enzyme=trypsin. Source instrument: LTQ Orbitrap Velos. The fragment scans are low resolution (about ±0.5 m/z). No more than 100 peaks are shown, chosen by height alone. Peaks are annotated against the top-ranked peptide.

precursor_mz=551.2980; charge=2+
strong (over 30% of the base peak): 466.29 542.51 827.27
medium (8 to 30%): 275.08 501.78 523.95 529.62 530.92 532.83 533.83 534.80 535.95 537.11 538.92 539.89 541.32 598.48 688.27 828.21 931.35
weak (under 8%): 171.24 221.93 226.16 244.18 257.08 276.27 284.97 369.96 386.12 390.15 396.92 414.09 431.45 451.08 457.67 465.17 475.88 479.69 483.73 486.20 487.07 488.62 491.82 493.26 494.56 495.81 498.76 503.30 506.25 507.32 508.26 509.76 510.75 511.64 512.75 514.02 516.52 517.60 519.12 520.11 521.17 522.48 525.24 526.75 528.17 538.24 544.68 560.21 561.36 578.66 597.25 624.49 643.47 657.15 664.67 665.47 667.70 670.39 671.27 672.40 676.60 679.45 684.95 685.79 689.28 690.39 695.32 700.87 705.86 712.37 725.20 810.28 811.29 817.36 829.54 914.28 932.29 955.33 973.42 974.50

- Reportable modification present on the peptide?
  None.

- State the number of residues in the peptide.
  Residues: 10.

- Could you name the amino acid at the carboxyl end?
  Lysine, K.

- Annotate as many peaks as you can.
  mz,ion
275.08,y2 +KK
390.15,y3 +D
503.30,y4 +L
560.21,y5 +G
688.27,y6 +Q
817.36,y7 +E
931.35,y8 +N
466.29,y8 2+
501.78,y9 2+ +A
414.09,b4
827.27,b8
955.33,b9 +K
671.27,y6-NH3
695.32,b7-NH3
810.28,b8-NH3
542.51,prec-H2O 2+
561.36,y5 isotope
689.28,y6 isotope
811.29,b8-NH3 isotope
828.21,b8 isotope
932.29,y8 isotope

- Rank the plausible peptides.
  VANEQGLDKK 0.99

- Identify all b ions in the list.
  b4, b8 and b9.

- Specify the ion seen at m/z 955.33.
  The peak at m/z 955.33 is assigned to b9, which represents the first 9 residues (VANEQGLDK), charge 1+.

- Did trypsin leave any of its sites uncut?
  The count is 1, after K9.